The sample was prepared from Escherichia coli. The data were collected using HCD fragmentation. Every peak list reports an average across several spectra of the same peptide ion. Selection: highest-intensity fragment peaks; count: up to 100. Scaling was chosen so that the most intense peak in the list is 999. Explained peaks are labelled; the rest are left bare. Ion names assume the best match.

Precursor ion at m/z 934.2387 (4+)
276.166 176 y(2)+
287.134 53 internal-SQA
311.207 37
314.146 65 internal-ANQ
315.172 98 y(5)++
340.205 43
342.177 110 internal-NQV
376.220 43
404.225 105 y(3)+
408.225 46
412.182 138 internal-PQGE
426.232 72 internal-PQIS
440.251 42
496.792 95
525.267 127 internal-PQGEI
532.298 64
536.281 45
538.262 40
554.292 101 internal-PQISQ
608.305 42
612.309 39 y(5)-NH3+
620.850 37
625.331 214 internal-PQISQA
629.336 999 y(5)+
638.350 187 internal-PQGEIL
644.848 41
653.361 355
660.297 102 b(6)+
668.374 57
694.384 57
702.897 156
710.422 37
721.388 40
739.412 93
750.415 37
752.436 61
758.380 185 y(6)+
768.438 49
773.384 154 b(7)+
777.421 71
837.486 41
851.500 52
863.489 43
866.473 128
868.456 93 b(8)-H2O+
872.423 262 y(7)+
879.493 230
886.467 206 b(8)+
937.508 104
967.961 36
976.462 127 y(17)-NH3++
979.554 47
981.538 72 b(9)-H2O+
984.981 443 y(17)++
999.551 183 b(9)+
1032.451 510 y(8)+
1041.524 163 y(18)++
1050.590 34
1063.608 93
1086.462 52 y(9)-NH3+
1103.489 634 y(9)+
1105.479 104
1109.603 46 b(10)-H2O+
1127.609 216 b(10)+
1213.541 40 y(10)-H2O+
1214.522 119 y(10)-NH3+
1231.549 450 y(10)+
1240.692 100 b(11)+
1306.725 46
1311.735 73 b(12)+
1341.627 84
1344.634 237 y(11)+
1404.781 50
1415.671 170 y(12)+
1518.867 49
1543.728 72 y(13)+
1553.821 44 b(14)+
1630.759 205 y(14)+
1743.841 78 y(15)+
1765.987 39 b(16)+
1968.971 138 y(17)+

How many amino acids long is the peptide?
Its length is 33 residues.

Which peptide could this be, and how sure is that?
{"FTPQGEILLQLANQVLPQISQALQAC[+57.0215]NEPQQTR": "very high"}